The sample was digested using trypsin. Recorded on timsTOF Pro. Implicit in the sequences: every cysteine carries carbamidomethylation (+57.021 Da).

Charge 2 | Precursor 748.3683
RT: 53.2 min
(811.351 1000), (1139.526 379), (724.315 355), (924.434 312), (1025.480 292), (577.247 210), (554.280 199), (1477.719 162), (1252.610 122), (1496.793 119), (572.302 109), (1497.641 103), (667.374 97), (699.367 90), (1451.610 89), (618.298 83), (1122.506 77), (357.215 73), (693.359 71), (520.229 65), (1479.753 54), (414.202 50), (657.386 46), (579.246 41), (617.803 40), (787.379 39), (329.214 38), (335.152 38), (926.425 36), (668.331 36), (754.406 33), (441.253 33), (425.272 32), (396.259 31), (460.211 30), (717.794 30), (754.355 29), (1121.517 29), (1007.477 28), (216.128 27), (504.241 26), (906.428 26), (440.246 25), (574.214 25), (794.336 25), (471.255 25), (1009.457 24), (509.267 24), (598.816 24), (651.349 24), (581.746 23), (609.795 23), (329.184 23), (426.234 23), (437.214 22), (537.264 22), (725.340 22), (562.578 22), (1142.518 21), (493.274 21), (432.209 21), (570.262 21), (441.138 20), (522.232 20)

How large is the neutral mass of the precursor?
Take the m/z, subtract 1.00728, multiply what remains by 2, and you get 1494.722 Da.

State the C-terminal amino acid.
Arginine (R).

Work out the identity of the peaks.
y7+ = 811.351, y10+ = 1139.526, y6+ = 724.315, y8+ = 924.434, y9+ = 1025.480, y5+ = 577.247, y11+ = 1252.610, b6+ = 572.302, b7-H2O+ = 667.374, y11-NH3++ = 618.298, y10-NH3+ = 1122.506, b4+ = 357.215, y4+ = 520.229, y11-H2O++ = 617.803, y2+ = 335.152, b8-H2O+ = 754.406, y10-H2O+ = 1121.517, y9-H2O+ = 1007.477, y9-H2O++ = 504.241, y8-H2O+ = 906.428, b5+ = 471.255, y10++ = 570.262

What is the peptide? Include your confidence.
SGVINTLSFGGQCR
Confidence: 99%
Also possible: -

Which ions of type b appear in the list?
b4, b5 and b6.

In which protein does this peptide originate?
Complement component C7 (A0A8C7SXR9, Oncorhynchus mykiss), residues 227 to 240 (other genes whose proteins hold it: 13).